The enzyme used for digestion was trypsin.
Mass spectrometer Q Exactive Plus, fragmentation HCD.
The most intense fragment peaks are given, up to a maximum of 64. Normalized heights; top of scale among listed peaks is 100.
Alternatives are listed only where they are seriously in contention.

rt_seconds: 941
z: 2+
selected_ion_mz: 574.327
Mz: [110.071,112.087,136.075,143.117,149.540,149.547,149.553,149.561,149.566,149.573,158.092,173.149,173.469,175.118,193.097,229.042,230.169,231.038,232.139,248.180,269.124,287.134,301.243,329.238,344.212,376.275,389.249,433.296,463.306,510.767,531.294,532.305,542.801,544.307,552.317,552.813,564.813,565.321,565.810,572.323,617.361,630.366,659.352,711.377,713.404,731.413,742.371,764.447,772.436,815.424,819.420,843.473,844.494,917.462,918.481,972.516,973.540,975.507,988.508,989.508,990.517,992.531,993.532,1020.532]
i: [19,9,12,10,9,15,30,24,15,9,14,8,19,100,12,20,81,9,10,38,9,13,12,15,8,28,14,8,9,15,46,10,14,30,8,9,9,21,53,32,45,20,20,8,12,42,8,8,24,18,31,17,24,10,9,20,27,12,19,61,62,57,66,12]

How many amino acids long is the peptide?
Residues: 8.

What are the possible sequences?
[+229.1629]-VSDVTLER (99%)

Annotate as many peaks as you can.
112.087 immonium R-NH3, 158.092 y1-NH3, 175.118 y1, 230.169 cleaved tag, 287.134 y2-NH3, 301.243 a1, 329.238 b1, 531.294 b3, 565.321 precursor-H2O^2, 565.810 precursor-NH3^2, 617.361 y5, 630.366 b4, 713.404 b5-H2O, 731.413 b5, 819.420 y7, 844.494 b6, 973.540 b7